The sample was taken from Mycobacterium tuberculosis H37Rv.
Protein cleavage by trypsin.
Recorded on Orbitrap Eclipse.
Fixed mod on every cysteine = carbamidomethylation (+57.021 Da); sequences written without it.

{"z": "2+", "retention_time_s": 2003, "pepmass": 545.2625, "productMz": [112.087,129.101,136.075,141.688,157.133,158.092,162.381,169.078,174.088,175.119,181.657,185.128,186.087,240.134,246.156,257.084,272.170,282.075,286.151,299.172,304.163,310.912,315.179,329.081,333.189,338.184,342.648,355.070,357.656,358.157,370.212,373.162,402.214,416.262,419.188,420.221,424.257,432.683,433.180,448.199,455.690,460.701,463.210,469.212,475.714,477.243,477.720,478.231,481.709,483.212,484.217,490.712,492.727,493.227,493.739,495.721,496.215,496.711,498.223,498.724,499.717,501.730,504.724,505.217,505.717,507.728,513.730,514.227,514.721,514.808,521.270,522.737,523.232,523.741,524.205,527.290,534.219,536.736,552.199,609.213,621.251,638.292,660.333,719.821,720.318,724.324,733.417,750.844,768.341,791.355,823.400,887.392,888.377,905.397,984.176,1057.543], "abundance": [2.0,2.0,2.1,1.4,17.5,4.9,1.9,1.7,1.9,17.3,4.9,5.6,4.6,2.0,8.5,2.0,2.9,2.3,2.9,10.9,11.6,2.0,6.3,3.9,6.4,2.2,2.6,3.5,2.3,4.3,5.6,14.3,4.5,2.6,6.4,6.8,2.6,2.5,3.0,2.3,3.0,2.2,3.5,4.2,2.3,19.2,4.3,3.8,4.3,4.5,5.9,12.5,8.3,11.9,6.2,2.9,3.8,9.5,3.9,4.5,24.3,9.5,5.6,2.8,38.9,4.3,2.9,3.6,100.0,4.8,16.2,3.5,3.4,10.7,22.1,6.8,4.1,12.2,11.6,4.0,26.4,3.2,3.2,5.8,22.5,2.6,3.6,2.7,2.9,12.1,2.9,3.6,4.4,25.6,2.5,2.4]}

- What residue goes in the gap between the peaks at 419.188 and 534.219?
  That is a gap of 115.031, so it matches aspartate (D) (residue mass 115.027).

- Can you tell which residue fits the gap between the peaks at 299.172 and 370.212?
  The two peaks differ by 71.040; this matches alanine (A), residue mass 71.037.

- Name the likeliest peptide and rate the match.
  ALNAVSDDER (confidence 99%)

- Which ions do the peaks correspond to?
  imm(R-NH3) at 112.09; a2 at 157.13; y1-NH3 at 158.09; y1 at 175.12; b2 at 185.13; y2-H2O at 286.15; b3 at 299.17; y2 at 304.16; b4 at 370.21; y3 at 419.19; y4 at 534.22; y5 at 621.25; y6 at 720.32; y7 at 791.36; y8-H2O at 887.39; y8-NH3 at 888.38; y8 at 905.40

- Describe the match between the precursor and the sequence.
  The calculated m/z comes out at 545.2622, for an error of +0.6 ppm.

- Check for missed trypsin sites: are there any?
  No missed sites.

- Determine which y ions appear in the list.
  y1, y2, y3, y4, y5, y6, y7 and y8.